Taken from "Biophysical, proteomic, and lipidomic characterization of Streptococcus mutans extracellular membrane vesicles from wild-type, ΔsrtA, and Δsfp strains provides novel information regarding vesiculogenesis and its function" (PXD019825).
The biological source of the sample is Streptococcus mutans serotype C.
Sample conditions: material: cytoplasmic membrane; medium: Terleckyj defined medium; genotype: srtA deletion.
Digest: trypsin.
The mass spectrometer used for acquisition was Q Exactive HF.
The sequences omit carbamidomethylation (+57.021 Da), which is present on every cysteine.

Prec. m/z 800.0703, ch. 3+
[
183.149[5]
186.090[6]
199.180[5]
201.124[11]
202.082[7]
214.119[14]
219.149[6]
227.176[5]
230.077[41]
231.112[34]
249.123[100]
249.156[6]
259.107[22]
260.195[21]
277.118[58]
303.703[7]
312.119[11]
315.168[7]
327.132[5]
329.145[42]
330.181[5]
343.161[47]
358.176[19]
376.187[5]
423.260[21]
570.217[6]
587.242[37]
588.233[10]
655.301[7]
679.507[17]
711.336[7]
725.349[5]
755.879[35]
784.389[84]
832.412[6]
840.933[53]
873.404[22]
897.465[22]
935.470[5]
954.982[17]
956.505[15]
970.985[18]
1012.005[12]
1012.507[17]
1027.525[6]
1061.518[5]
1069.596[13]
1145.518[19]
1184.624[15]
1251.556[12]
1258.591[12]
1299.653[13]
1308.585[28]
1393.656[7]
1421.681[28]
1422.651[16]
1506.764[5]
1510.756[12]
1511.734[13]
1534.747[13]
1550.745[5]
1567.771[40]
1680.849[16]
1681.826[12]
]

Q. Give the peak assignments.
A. 260.195 [y2], 423.260 [y3], 956.505 [y7], 1069.596 [y8], 1184.624 [y9], 1299.653 [y10], 1510.756 [y12], 755.879 [y12^2], 1567.771 [y13], 784.389 [y13^2], 1680.849 [y14], 840.933 [y14^2], 897.465 [y15^2], 954.982 [y16^2], 1012.005 [y17^2], 277.118 [b2], 376.187 [b3], 1550.745 [y13-NH3], 832.412 [y14-NH3^2], 259.107 [b2-H2O], 358.176 [b3-H2O], 587.242 [b5-H2O], 588.233 [b5-NH3], 1681.826 [b15-H2O], 249.123 [a2], 199.180 [internal IL-CO], 202.082 [internal ND-CO], 214.119 [internal VN], 227.176 [internal IL], 230.077 [internal ND], 329.145 [internal VND], 343.161 [internal NDI], 1012.507 [y17^2 iso1]

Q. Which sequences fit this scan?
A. EFVNDILGPNDDITRFEYIK
ID confidence: 99%